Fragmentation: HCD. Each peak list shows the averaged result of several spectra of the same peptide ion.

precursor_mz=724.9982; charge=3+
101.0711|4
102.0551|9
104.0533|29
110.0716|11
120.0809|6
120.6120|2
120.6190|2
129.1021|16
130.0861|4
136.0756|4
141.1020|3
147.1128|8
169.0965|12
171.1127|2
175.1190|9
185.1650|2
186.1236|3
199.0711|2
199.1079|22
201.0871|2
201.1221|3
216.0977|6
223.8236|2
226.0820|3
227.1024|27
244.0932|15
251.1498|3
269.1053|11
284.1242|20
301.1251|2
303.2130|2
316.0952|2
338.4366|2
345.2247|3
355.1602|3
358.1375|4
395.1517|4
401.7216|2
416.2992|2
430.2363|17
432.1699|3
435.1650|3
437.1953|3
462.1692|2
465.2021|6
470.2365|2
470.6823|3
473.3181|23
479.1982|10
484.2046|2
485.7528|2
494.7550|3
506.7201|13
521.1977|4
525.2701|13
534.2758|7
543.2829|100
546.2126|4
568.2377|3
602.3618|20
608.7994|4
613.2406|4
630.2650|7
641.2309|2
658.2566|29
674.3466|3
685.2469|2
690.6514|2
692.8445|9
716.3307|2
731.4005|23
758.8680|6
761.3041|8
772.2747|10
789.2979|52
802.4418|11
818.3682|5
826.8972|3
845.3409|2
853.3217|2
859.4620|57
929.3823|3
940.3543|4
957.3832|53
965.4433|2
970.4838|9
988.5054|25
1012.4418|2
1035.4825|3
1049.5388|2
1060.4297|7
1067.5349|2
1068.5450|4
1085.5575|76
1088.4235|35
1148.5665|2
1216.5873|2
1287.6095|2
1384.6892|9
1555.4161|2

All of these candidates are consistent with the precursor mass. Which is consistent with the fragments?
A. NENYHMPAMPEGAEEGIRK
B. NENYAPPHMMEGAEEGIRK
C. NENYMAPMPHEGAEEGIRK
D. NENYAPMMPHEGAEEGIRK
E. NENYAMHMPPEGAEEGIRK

Candidate A.

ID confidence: near certain
Peak assignments: 147.1128 [y1] | 303.2130 [y2] | 416.2992 [y3] | 473.3181 [y4] | 602.3618 [y5] | 731.4005 [y6] | 802.4418 [y7] | 401.7216 [y7++] | 859.4620 [y8] | 430.2363 [y8++] | 988.5054 [y9] | 494.7550 [y9++] | 1085.5575 [y10] | 543.2829 [y10++] | 1216.5873 [y11] | 608.7994 [y11++] | 1384.6892 [y13] | 692.8445 [y13++] | 826.8972 [y15++] | 965.4433 [y17++] | 244.0932 [b2] | 358.1375 [b3] | 521.1977 [b4] | 658.2566 [b5] | 789.2979 [b6] | 395.1517 [b6++] | 957.3832 [b8] | 479.1982 [b8++] | 1088.4235 [b9] | 129.1021 [y1-H2O] | 130.0861 [y1-NH3] | 970.4838 [y9-H2O] | 485.7528 [y9-H2O++] | 1067.5349 [y10-H2O] | 534.2758 [y10-H2O++] | 226.0820 [b2-H2O] | 641.2309 [b5-NH3] | 772.2747 [b6-NH3] | 435.1650 [b7-NH3++] | 940.3543 [b8-NH3] | 470.6823 [b8-NH3++] | 216.0977 [a2] | 630.2650 [a5] | 761.3041 [a6] | 929.3823 [a8] | 1060.4297 [a9] | 141.1020 [internal-PA-CO] | 169.0965 [internal-PA] | 171.1127 [internal-GI] | 199.1079 [internal-PE-CO] | 201.0871 [internal-AE] | 227.1024 [internal-PE] | 269.1053 [internal-HM] | 284.1242 [internal-PEG] | 301.1251 [internal-YH] | 355.1602 [internal-PEGA] | 432.1699 [internal-YHM] | 437.1953 [internal-HMPA] | 484.2046 [internal-PEGAE] | 546.2126 [internal-NYHM] | 613.2406 [internal-PEGAEE] | 102.0551 [imm E] | 104.0533 [imm M] | 110.0716 [imm H] | 136.0756 [imm Y]